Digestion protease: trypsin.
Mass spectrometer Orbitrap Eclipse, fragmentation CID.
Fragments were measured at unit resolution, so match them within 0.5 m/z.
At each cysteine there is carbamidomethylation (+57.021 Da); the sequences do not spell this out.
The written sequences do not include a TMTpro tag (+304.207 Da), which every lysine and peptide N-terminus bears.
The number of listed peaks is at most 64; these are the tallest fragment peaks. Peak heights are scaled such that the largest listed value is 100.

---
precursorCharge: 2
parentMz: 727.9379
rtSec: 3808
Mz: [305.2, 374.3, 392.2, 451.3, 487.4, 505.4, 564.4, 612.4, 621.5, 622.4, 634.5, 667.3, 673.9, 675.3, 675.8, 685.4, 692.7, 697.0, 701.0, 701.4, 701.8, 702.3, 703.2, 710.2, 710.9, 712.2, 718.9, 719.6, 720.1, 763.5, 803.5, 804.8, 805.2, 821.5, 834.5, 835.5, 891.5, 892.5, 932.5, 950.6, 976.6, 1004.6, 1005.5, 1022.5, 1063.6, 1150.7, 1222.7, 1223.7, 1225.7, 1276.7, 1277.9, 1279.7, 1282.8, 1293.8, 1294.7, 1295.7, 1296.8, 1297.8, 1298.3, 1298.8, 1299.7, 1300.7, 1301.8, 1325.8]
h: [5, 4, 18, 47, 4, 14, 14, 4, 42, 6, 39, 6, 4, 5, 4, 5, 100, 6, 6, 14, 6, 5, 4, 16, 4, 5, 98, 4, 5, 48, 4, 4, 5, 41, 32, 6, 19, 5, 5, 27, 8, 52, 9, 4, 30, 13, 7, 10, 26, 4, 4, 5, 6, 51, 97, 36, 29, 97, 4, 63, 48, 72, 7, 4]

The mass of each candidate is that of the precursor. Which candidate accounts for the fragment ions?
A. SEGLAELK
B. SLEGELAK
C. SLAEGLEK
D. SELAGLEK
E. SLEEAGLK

E, i.e. SLEEAGLK. Number of matched b and y ions: 6 for A, 8 for B, 6 for C, 6 for D and 14 for E.

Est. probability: 99%
Identified fragments: {"392.2": "b(1)", "451.3": "y(1)", "487.4": "b(2)-H2O", "505.4": "b(2)", "564.4": "y(2)", "621.5": "y(3)", "622.4": "y(3) iso1", "634.5": "b(3)", "718.9": "prec-H2O++", "763.5": "b(4)", "803.5": "y(5)-H2O", "821.5": "y(5)", "834.5": "b(5)", "835.5": "b(5) iso1", "891.5": "b(6)", "892.5": "b(6) iso1", "932.5": "y(6)-H2O", "950.6": "y(6)", "976.6": "a(7)", "1004.6": "b(7)", "1005.5": "b(7) iso1", "1063.6": "y(7)"}